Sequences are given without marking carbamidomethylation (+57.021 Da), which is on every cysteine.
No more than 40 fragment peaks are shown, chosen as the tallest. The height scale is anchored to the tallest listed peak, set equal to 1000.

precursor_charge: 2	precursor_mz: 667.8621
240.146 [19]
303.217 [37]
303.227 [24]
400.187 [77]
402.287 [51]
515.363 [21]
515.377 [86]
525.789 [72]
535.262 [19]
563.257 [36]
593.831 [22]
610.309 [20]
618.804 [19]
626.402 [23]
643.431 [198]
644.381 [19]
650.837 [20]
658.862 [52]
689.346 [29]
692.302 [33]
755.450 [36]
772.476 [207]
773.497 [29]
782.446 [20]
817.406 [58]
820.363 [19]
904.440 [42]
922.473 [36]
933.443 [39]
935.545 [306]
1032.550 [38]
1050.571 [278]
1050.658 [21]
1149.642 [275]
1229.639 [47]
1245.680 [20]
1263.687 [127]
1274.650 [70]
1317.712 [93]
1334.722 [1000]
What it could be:
1. ANVDYEQIVRK | 0.99
Molecular formula: C58H95N17O19 | Error: +8.0 ppm | Matched intensity: 83% | Taxon: Arabidopsis thaliana | Neutral mass: 1333.710 Da | Order not fixed by the main ion series: R10-K11
Fragment ions:
240.146 [19] (none)
303.217 [37] (y2)
303.227 [24] (none)
400.187 [77] (b4)
402.287 [51] (y3)
515.363 [21] (none)
515.377 [86] (y4)
525.789 [72] (y8++)
535.262 [19] (a5)
563.257 [36] (b5)
593.831 [22] (none)
610.309 [20] (none)
618.804 [19] (none)
626.402 [23] (y5-NH3)
643.431 [198] (y5)
644.381 [19] (none)
650.837 [20] (none)
658.862 [52] (parent-H2O++)
689.346 [29] (none)
692.302 [33] (b6)
755.450 [36] (y6-NH3)
772.476 [207] (y6)
773.497 [29] (none)
782.446 [20] (none)
817.406 [58] (none)
820.363 [19] (b7)
904.440 [42] (none)
922.473 [36] (none)
933.443 [39] (b8)
935.545 [306] (y7)
1032.550 [38] (y8-H2O)
1050.571 [278] (y8)
1050.658 [21] (none)
1149.642 [275] (y9)
1229.639 [47] (none)
1245.680 [20] (y10-H2O)
1263.687 [127] (y10)
1274.650 [70] (none)
1317.712 [93] (none)
1334.722 [1000] (parent)

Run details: The sample comes from Arabidopsis thaliana. Protein cleavage by trypsin. Spectra from timsTOF Pro, fragmentation method CID.